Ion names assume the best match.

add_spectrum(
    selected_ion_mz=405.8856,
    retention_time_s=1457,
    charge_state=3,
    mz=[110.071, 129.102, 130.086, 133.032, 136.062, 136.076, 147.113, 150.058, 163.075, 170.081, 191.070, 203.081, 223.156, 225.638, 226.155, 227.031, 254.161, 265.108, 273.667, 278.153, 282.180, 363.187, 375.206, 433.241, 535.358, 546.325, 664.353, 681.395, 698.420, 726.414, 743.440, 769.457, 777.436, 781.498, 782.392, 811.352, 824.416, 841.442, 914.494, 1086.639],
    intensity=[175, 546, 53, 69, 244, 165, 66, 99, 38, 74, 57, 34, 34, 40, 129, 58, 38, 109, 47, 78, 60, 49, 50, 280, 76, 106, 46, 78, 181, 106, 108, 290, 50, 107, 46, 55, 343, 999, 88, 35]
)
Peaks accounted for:
y1 150.06
y2 278.15
y3 375.21
b3^2+ 225.64
b4^2+ 282.18
b5 726.41
b6 841.44
b3-17 433.24
b4-17 546.33
b4-17^2+ 273.67
b6-17 824.42
a5 698.42
int(PK) 226.16
imm H 110.07
imm Y 136.08
Matches:
#1 RRHLYDPKM | 99%
Calculated monoisotopic mass: 1214.6342 Da; Precursor mass error: +0.6 ppm; Share of listed intensity explained: 54%; Cleavages seen: 6 of 8; Protein: Calponin-3 (CNN3, Q15417); Protein positions: 185-193; Taxon: Homo sapiens; Stretches of unproven order: R1-H3

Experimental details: The sample derives from Homo sapiens. Sample conditions: material: lung tumor tissue; clinical group: non-small cell lung carcinoma; extract: MHC class I immunoprecipitation (W6/32), eluted peptides. No protease was used to prepare these peptides. Run on orbitrap.